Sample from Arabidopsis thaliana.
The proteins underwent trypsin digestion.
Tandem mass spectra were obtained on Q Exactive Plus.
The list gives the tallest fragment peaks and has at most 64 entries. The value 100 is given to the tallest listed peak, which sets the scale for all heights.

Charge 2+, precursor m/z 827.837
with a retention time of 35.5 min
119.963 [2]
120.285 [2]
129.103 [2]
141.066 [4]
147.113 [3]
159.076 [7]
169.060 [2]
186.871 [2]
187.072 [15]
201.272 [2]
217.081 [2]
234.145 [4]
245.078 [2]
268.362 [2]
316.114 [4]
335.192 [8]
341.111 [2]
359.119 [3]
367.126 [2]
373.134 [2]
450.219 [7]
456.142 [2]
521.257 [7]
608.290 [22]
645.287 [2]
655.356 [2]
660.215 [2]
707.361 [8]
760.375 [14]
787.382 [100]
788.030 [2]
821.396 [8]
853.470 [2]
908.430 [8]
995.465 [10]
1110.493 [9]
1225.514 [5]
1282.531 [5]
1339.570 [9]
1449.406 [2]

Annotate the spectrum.
y1 +K 147.113
y2 +S 234.145
y3 +T 335.192
y4 +D 450.219
y5 +A 521.257
y6 +S 608.290
y7 +V 707.361
y8 +N 821.396
y9 +S 908.430
y10 +S 995.465
y11 +D 1110.493
y12 +D 1225.514
y13 +G 1282.531
y14 +G 1339.570
b2 +AD 187.072
b3 +E 316.114
b4 +G 373.134
b7 +GDD 660.215
y1-H2O 129.103
b2-H2O 169.060
a2 159.076
DT internal 217.081
DE internal 245.078
DEGG internal 359.119

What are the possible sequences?
ADEGGDDSSNVSADTSK (prob. 99%)